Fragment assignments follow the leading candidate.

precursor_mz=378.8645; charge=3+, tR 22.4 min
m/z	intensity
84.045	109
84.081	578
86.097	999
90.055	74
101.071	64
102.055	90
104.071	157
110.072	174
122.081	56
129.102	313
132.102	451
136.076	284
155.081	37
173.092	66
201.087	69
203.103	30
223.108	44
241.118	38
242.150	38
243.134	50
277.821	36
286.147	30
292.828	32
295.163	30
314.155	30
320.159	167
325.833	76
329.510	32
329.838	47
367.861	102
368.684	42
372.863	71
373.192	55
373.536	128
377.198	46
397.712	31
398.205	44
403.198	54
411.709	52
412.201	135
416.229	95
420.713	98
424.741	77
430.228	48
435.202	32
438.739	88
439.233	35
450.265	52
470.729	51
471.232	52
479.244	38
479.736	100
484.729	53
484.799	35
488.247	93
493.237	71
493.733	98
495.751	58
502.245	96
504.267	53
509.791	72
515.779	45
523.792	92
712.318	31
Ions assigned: 132.102: y1, 295.163: y2, 377.198: b6++, 420.713: b7++, 502.245: b8++, 241.118: b2-NH3, 368.684: b6-NH3++, 411.709: b7-H2O++, 412.201: b7-NH3++, 493.237: b8-H2O++, 493.733: b8-NH3++, 372.863: p-H2O+++, 373.192: p-NH3+++, 84.045: immonium E-H2O, 84.081: immonium K-NH3, 86.097: immonium L/I, 102.055: immonium E, 110.072: immonium H, 136.076: immonium Y
What it could be:
  KEKETHSYL - 0.98
Modifications: none
Monoisotopic mass: 1133.5717 Da
Precursor mass error: -0.0 ppm
Intensity explained: 54%
Backbone bonds with an ion: 3 of 8
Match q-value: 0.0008
Source protein: Ras association domain-containing protein 3 (RASSF3, Q86WH2)
Location: 41-49
Organism: Homo sapiens
Neutral mass: 1133.572 Da
Residues whose order the peaks leave open: K1-H6

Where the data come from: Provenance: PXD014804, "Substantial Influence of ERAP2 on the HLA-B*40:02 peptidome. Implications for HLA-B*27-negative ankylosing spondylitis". Sample species: Homo sapiens. Recorded for this sample: strain: HMy2.C1R transfected with HLA-B*40:02; material: B lymphoblastoid cells; extract: HLA class I-bound peptides (W6/32 immunoaffinity, acid elution). Digestion: none; peptides measured without protease treatment. The instrument was Q Exactive, and the fragmentation method was HCD.